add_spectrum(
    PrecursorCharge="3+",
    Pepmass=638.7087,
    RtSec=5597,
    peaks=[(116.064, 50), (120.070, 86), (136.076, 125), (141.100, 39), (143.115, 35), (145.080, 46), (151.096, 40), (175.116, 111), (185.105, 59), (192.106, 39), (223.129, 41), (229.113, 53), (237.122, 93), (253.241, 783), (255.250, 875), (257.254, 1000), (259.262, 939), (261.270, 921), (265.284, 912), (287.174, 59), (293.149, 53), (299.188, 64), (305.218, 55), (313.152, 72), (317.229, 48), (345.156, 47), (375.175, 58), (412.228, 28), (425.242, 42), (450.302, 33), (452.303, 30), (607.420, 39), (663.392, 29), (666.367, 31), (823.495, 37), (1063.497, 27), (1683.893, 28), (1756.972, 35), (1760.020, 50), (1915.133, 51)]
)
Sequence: (tmtpro)-LASSSLLDTDK(tmtpro)R (fairly confident)
Calculated mass: 1913.1079 Da
Precursor mass error: -1.9 ppm
Intensity explained: 3%
Taxon: Cricetulus griseus
Measured neutral mass: 1913.104 Da
Order not shown by the fragments: L1-S4, S5-D8, T9-D10
Peaks accounted for: 175.12 y1, 607.42 y2, 823.50 y4, 663.39 b4

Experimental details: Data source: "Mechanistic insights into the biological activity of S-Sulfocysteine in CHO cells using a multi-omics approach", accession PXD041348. Biological source: Cricetulus griseus. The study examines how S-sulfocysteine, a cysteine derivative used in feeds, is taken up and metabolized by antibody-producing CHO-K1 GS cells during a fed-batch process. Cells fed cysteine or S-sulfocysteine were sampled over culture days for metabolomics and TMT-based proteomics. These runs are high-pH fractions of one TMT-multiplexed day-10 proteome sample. Recorded for this sample: run type: fraction series; strain: CHO-K1 GS; material: cells; extract: tryptic peptides, high pH reversed-phase fraction; fraction: fraction 3. Digested with trypsin. The measurements were made on timsTOF Pro.